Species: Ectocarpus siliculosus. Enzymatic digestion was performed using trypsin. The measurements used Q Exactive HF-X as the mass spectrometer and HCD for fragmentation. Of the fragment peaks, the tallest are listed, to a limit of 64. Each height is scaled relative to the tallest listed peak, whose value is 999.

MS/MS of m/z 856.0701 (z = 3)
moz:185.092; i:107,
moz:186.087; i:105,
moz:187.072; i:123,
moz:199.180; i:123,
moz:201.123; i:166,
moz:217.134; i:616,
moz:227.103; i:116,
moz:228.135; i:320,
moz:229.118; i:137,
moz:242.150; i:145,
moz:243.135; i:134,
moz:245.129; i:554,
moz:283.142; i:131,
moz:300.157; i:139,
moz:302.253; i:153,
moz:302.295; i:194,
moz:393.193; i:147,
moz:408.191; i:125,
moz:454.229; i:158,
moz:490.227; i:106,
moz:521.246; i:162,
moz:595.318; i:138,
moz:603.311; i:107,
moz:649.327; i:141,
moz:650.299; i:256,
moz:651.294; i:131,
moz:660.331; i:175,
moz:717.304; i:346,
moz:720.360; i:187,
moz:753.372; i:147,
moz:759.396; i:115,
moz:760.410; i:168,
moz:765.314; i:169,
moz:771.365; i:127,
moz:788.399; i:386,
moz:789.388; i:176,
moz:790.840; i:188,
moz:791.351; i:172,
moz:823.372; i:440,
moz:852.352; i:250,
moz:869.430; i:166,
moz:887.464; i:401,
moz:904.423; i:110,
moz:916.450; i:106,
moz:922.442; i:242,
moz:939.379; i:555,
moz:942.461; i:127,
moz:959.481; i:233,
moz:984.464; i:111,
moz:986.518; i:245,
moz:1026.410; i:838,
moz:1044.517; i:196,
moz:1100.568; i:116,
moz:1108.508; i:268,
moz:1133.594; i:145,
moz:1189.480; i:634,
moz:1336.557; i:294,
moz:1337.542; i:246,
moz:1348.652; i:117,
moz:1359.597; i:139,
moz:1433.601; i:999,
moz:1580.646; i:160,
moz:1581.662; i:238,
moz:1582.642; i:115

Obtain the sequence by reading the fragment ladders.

The precursor, m/z 856.0701 with charge state 3+, has neutral mass 2565.188 Da.

The y series is read from the C-terminus and starts from water plus a proton (19.018):
y ion 393.193: +374.175 = residues left unassigned
y ion 521.246: +128.053 = Q
y ion 650.299: +129.053 = E
y ion 765.314: +115.015 = D
y ion 852.352: +87.038 = S
y ion 939.379: +87.027 = S
y ion 1026.410: +87.031 = S
y ion 1189.480: +163.070 = Y
y ion 1336.557: +147.077 = F
y ion 1433.601: +97.044 = P
Gap from the last y ion to MH+: 1132.59 = residues left unassigned

Series: b; read from: N-terminus; start: a proton (1.007):
b2 228.135: +227.128 = a gap (could be A + R, or L/I + N, or Q + V, in either order)
b4 490.227: +262.092 = a gap (could be D + F, or M + M, in either order)
b5 603.311: +113.084 = L/I
b6 660.331: +57.020 = G
b7 788.399: +128.068 = Q
b8 887.464: +99.065 = V
b9 986.518: +99.054 = V
b10 1133.594: +147.076 = F

Combined: <gap 227.128><gap 262.092>LGQVVFPFYSSSDEQ<gap 374.175>. These steps give only the mass of each gap. Any L could be I.

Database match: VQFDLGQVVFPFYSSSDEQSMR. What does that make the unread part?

- VQ: calculated 227.127, observed 227.128
- FD: calculated 262.095, observed 262.092
- SMR: calculated 374.174, observed 374.175
Whole peptide: calculated 2565.185 Da, measured 2565.188.

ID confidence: confident, 99%
Fragment assignments: internal GQ at 186.087 | internal DL-CO at 201.123 | internal FP-CO at 217.134 | b2 at 228.135 | internal DL at 229.118 | internal FP at 245.129 | y3 at 393.193 | internal PFY at 408.191 | b4 at 490.227 | y4 at 521.246 | b5 at 603.311 | y5 at 650.299 | b6 at 660.331 | y12^2 at 717.304 | y6 at 765.314 | b7-NH3 at 771.365 | b7 at 788.399 | y13^2 at 790.840 | y7 at 852.352 | b8 at 887.464 | y8 at 939.379 | b9 at 986.518 | y9 at 1026.410 | b10 at 1133.594 | y10 at 1189.480 | y11 at 1336.557 | y12 at 1433.601 | y13 at 1580.646 | y13 isotope at 1581.662